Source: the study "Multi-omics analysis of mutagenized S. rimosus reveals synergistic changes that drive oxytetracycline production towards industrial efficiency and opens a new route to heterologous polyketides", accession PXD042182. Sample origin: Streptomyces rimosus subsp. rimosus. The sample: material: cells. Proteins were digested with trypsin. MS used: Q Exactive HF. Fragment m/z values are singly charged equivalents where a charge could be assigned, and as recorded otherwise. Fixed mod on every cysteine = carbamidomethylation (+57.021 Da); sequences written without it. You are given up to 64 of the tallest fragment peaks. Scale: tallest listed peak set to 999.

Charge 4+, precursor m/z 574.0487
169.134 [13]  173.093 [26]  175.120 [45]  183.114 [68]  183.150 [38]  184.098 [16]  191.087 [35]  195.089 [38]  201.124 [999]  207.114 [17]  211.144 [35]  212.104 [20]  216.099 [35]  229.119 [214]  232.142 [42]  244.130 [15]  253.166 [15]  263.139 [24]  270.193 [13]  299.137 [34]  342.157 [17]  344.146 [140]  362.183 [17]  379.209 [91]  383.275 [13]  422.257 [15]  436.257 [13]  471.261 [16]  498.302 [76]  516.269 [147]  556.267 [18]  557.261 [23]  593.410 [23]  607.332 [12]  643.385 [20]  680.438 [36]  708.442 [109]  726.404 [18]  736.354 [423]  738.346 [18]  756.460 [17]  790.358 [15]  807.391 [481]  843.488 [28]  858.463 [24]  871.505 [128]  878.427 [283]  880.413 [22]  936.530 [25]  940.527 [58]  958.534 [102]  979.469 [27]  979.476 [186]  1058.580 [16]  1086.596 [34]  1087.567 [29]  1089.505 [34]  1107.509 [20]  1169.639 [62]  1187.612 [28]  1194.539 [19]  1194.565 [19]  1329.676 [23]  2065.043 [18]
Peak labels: 201.12 is a_2; 807.39 is y_7; 736.35 is y_6; 878.43 is y_8; 229.12 is b_2; 979.48 is y_9; 516.27 is y_4; 344.15 is b_3; 379.21 is y_3; 498.30 is int. DLLR; 175.12 is y_1; 232.14 is y_2; 183.15 is int. PI-CO; 195.09 is int. GH; 216.10 is int. SQ; 211.14 is int. PI; 173.09 is int. TA; 1194.57 is y_11; 556.27 is y_5-NH3; 362.18 is y_3-NH3; 342.16 is int. GHF; 244.13 is int. TAA; 790.36 is y_7-NH3; 383.28 is int. LLR; 270.19 is int. LR
Ranked matches:
1) DLDLLRPIYSQTAAYGHFGR (0.99)
Backbone bonds with an ion: 11 of 19
Protein match: S-adenosylmethionine synthase (metK, A0ABY3ZBU8)
Position in protein: 361-380
Measured neutral mass: 2292.166 Da